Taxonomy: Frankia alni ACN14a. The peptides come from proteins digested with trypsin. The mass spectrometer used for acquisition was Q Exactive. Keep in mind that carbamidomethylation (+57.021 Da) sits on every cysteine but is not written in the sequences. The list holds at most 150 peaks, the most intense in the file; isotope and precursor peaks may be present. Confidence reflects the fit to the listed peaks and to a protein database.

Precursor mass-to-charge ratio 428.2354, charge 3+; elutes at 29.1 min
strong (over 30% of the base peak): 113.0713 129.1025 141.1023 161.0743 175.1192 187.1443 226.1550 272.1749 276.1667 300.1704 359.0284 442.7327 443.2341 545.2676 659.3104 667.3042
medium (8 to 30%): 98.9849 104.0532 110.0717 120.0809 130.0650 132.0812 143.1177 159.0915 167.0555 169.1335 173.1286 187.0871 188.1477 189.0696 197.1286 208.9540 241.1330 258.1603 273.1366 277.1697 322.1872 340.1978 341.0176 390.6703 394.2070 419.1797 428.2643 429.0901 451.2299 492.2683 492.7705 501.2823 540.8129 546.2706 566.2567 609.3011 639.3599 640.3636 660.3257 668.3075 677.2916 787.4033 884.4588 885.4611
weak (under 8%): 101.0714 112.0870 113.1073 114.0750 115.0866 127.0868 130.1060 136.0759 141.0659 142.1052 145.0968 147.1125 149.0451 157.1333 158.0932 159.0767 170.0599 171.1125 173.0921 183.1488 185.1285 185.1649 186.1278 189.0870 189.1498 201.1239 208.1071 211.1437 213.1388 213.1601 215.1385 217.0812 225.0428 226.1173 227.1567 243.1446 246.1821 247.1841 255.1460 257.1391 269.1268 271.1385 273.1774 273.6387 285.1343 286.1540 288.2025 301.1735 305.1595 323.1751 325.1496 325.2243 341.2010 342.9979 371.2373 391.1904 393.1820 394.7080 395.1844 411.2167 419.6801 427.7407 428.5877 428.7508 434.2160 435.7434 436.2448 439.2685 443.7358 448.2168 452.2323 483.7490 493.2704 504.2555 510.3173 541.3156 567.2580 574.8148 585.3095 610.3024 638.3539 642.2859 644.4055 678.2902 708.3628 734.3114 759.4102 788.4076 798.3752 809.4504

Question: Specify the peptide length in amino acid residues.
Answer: 11 residues long.

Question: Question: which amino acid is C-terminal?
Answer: Residue: arginine (R).

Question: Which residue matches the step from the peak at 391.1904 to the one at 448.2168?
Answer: A residue mass of 57.0215, that of glycine (G), matches the observed gap of 57.0264.

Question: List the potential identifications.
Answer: IWVPKNPGDTR (99%)

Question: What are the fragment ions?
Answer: 175.1192 = y1 | 276.1667 = y2 | 391.1904 = y3 | 448.2168 = y4 | 545.2676 = y5 | 273.1366 = y5++ | 659.3104 = y6 | 787.4033 = y7 | 394.2070 = y7++ | 884.4588 = y8 | 442.7327 = y8++ | 492.2683 = y9++ | 585.3095 = y10++ | 300.1704 = b2 | 158.0932 = y1-NH3 | 642.2859 = y6-NH3 | 434.2160 = y8-NH3++ | 483.7490 = y9-NH3++ | 272.1749 = a2 | 269.1268 = internal-NPG | 325.2243 = internal-VPK | 340.1978 = internal-PKN | 439.2685 = internal-VPKN | 609.3011 = internal-PKNPGD | 112.0870 = immonium R-NH3 | 159.0915 = immonium W | 273.1774 = a2 M+1 | 273.6387 = y5++ M+1 | 277.1697 = y2 M+1 | 301.1735 = b2 M+1 | 341.2010 = internal-PKN M+1 | 394.7080 = y7++ M+1 | 443.2341 = y8++ M+1 | 443.7358 = y8++ M+2 | 492.7705 = y9++ M+1 | 493.2704 = y9++ M+2 | 546.2706 = y5 M+1 | 610.3024 = internal-PKNPGD M+1 | 788.4076 = y7 M+1 | 885.4611 = y8 M+1

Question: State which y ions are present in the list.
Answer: y1, y2, y3, y4, y5, y6, y7, y8, y9 and y10.

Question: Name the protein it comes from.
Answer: succinate dehydrogenase (sdhA, Q0RE27), residues 301 to 311.